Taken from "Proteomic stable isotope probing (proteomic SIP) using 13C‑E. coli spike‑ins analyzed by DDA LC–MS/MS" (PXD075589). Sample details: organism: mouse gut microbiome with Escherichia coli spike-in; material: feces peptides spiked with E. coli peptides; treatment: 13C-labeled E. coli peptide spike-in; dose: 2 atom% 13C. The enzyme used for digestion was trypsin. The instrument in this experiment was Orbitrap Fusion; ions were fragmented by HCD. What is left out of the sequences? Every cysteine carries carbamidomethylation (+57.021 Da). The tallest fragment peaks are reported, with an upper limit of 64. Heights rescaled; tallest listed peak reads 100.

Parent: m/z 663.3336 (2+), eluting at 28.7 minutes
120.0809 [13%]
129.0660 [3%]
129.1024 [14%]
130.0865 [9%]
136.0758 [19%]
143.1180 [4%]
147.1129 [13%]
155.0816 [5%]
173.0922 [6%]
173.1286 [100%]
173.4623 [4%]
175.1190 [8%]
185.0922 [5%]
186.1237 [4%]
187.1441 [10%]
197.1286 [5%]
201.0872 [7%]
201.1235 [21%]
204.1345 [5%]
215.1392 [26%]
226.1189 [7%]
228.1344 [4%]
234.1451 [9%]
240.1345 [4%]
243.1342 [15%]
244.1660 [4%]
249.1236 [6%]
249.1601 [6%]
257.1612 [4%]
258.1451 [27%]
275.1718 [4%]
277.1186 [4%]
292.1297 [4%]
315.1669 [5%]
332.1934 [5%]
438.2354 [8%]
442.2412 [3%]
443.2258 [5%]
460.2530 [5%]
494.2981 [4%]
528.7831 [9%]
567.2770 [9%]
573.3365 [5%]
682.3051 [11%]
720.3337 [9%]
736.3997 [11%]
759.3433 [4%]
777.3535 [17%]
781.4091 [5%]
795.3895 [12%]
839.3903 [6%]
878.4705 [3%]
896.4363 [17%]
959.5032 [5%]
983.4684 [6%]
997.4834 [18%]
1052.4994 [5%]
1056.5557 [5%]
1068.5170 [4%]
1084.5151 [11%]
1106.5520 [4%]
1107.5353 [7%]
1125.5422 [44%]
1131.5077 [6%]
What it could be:
1. SIGATTLDEYQK, probability 99%
Monoisotopic mass: 1324.6511 Da
Precursor error: +1.2 ppm
Share of listed intensity explained: 62%
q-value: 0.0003
Precursor neutral mass: 1324.653 Da
Residues whose order the peaks leave open: S1-I2
Peaks accounted for:
120.0809 [13%] unknown
129.0660 [3%] GA internal
129.1024 [14%] y1-H2O
130.0865 [9%] y1-NH3
136.0758 [19%] imm(Y)
143.1180 [4%] unknown
147.1129 [13%] y1
155.0816 [5%] AT-H2O internal
173.0922 [6%] AT internal
173.1286 [100%] a2
173.4623 [4%] unknown
175.1190 [8%] unknown
185.0922 [5%] unknown
186.1237 [4%] unknown
187.1441 [10%] TL-CO internal
197.1286 [5%] TL-H2O internal
201.0872 [7%] unknown
201.1235 [21%] b2
204.1345 [5%] unknown
215.1392 [26%] TL internal
226.1189 [7%] unknown
228.1344 [4%] unknown
234.1451 [9%] unknown
240.1345 [4%] b3-H2O
243.1342 [15%] unknown
244.1660 [4%] unknown
249.1236 [6%] unknown
249.1601 [6%] unknown
257.1612 [4%] y2-H2O
258.1451 [27%] b3
275.1718 [4%] y2
277.1186 [4%] unknown
292.1297 [4%] YQ internal
315.1669 [5%] unknown
332.1934 [5%] unknown
438.2354 [8%] y3
442.2412 [3%] unknown
443.2258 [5%] unknown
460.2530 [5%] unknown
494.2981 [4%] unknown
528.7831 [9%] unknown
567.2770 [9%] y4
573.3365 [5%] unknown
682.3051 [11%] y5
720.3337 [9%] unknown
736.3997 [11%] unknown
759.3433 [4%] unknown
777.3535 [17%] unknown
781.4091 [5%] unknown
795.3895 [12%] y6
839.3903 [6%] unknown
878.4705 [3%] unknown
896.4363 [17%] y7
959.5032 [5%] unknown
983.4684 [6%] unknown
997.4834 [18%] y8
1052.4994 [5%] unknown
1056.5557 [5%] unknown
1068.5170 [4%] y9
1084.5151 [11%] unknown
1106.5520 [4%] unknown
1107.5353 [7%] y10-H2O
1125.5422 [44%] y10
1131.5077 [6%] unknown